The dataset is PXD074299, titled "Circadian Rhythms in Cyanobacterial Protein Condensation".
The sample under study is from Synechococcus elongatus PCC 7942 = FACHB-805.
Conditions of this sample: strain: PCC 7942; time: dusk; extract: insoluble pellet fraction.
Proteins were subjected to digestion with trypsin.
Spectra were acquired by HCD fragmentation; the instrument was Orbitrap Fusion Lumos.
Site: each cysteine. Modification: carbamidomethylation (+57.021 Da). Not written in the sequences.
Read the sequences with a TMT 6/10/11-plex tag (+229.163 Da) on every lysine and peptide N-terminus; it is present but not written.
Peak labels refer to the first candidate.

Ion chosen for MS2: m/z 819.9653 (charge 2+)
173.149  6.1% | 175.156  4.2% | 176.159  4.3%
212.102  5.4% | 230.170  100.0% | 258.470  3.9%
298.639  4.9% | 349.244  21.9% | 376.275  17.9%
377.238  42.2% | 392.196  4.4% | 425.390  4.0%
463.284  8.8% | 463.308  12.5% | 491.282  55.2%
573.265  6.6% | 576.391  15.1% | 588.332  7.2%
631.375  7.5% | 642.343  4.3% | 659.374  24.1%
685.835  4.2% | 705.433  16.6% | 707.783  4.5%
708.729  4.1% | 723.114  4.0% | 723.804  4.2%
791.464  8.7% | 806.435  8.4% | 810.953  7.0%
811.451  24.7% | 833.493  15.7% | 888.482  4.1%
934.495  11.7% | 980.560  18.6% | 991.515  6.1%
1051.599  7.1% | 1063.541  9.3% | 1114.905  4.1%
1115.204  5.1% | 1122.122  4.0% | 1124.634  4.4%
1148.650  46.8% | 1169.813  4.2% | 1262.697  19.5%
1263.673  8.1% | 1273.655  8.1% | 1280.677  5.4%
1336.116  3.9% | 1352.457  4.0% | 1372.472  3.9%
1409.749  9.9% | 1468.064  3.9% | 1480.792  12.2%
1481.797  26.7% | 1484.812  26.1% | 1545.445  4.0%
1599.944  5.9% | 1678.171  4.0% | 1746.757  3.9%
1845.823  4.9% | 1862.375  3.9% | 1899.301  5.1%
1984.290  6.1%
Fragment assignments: y1 376.275, y2 463.308, y3 576.391, y4 705.433, y5 833.493, y6 980.560, y7 1051.599, y8 1148.650, y9 1262.697, b1 377.238, b2 491.282, b3 588.332, b4 659.374, b5 806.435, b6 934.495, b7 1063.541, b4-NH3 642.343, a1 349.244, a2 463.284, a4 631.375, precursor-NH3²⁺ 811.451, internal NP 212.102, internal PAFQE 573.265, cleaved tag 230.170
Sequences that fit: {"FNPAFQELSK": "almost certain, 99%"}
Modifications: only the fixed ones; Elemental formula: C71[13C]8H121N15[15N]2O20; Precursor error: -1.4 ppm; Bond coverage: 9 of 9; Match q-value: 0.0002; Stretches of unproven order: none